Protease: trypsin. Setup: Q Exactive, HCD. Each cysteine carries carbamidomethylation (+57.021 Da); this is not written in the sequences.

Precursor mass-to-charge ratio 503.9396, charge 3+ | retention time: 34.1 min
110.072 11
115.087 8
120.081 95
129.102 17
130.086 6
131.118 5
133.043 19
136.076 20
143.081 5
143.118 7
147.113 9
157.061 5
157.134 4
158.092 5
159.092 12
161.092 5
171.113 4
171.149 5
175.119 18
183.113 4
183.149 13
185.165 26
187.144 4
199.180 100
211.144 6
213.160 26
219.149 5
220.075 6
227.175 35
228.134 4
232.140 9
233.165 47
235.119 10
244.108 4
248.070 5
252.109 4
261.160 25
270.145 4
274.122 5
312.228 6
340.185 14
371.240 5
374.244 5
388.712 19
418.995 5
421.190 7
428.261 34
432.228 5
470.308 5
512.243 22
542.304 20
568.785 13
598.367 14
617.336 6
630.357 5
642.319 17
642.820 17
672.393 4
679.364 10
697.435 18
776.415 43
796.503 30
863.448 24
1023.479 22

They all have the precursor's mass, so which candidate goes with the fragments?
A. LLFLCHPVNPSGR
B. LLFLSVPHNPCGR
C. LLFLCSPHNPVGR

Option C, LLFLCSPHNPVGR. Matches (b and y ions) = 10 for A, 8 for B and 16 for C.

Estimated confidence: very strong, 99%
Labelled peaks: 110.072 (Imm-H), 120.081 (Imm-F), 133.043 (Imm-C(cam)), 158.092 (y1-NH3), 175.119 (y1), 199.180 (a2), 220.075 (internal-CS-CO), 227.175 (b2), 232.140 (y2), 233.165 (internal-LF-CO), 235.119 (internal-PH), 248.070 (internal-CS), 252.109 (internal-HN), 261.160 (internal-LF), 274.122 (internal-LC), 340.185 (y6 2+), 374.244 (b3), 388.712 (y7 2+), 421.190 (internal-FLC), 428.261 (y4), 432.228 (y8 2+), 512.243 (y9 2+), 542.304 (y5), 568.785 (y10 2+), 642.319 (y11 2+), 642.820 (y11 2+ isotope), 679.364 (y6), 776.415 (y7), 863.448 (y8), 1023.479 (y9)